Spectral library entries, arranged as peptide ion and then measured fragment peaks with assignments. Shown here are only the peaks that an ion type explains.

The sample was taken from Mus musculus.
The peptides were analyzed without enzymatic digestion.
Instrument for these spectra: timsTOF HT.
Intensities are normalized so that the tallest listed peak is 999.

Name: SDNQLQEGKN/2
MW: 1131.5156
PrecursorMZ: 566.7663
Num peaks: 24
243.108 89 internal-NQ
261.154 106 y2
299.096 135 b3-H2O
301.149 89 y3-NH3
317.109 318 b3
318.176 305 y3
356.191 101 internal-NQL
428.142 274 b4-NH3
429.211 273 y4-H2O
445.168 626 b4
447.220 688 y4
465.734 174 y8^2
530.258 147 a5
540.244 87 b5-H2O
541.227 437 b5-NH3
557.268 254 y5-H2O
558.252 927 b5
575.280 999 y5
669.284 141 b6-NH3
686.311 93 b6
688.363 925 y6
799.395 120 y7-NH3
816.421 196 y7
930.466 246 y8
Match confidence: 0.99

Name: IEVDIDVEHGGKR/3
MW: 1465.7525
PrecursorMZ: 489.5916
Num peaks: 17
243.132 173 b2
344.144 228 internal-EVD
391.719 113 y7^2
417.253 233 y4
449.228 196 y8^2
505.772 513 y9^2
554.320 304 y5
563.285 517 y10^2
612.820 848 y11^2
613.323 999 y11^2 isotope
668.339 100 y12-H2O^2
668.832 90 y12-NH3^2
677.338 344 y12^2
683.358 278 y6
782.427 192 y7
897.448 352 y8
1125.572 100 y10
Match confidence: 0.99

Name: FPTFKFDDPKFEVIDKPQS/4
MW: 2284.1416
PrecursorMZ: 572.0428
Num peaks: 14
331.159 999 y3
442.224 131 b7^2
459.256 102 y4
502.269 170 internal-PKFE
506.221 155 internal-KFDD
574.283 817 y5
601.335 186 internal-PKFEV
621.341 100 b5
644.351 242 y11^2
687.371 601 y6
736.364 89 internal-PTFKFD
786.435 224 y7
897.462 140 y8-H2O
915.481 115 y8
Match confidence: 0.99

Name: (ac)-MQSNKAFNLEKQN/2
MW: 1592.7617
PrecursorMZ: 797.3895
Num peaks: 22
243.109 88 y2-H2O
244.092 100 y2-NH3
261.122 113 y2
386.201 120 internal-EKQ
389.215 446 y3
518.256 303 y4
546.289 80 y9^2
631.340 108 y5
685.293 95 b6-NH3
701.857 121 y12-H2O^2
702.323 300 b6
702.354 240 y12-NH3^2
710.854 108 y12^2
722.365 132 b12-H2O^2
722.855 341 b12-NH3^2
731.360 457 b12^2
745.389 155 y6
788.388 181 precursor-H2O^2
788.876 999 precursor-NH3^2
849.397 77 b7
963.440 100 b8
963.489 76 y8
Match confidence: 0.99